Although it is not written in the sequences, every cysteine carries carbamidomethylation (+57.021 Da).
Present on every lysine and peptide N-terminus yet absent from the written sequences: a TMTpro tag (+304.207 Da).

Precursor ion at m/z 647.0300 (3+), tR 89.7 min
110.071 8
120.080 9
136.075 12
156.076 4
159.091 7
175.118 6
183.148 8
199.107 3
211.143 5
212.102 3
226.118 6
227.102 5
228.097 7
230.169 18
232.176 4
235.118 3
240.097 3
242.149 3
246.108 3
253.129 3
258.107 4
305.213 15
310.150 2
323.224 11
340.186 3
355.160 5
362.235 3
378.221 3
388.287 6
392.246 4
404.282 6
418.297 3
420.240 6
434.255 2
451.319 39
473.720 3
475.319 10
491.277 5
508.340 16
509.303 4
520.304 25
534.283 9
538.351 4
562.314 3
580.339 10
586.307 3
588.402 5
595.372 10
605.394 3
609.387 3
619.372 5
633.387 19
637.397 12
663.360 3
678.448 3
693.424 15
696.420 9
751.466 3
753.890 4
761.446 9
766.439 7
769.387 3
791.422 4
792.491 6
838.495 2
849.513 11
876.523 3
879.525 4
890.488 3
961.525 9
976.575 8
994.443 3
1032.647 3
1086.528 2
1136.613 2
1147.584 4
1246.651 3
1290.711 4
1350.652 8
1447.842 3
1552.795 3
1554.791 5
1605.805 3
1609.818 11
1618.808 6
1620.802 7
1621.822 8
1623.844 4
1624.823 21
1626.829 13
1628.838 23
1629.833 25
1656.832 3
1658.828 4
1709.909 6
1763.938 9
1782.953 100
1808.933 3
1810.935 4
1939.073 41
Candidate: GFALVGVGSEASSK with a sodium ion in place of a proton (+21.982 Da) (unlocalised)
Match confidence: low
Neutral mass: 1938.068 Da
Annotated peaks: {"y1": 451.319, "y2": 538.351, "y4": 696.420, "y9": 1147.584, "y10": 1246.651, "b1": 362.235, "b2": 509.303, "b3": 580.339, "b4": 693.424, "b5": 792.491, "b6": 849.513, "precursor": 1939.073, "immonium F": 120.080, "intact tag": 305.213}

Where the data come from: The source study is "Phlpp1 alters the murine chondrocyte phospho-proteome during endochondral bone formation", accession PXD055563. Material from Mus musculus was analysed. Recorded for this sample: material: chondrocytes; extract: total protein (unenriched); fraction: 03. Digested with trypsin. MS used: Orbitrap Fusion Lumos.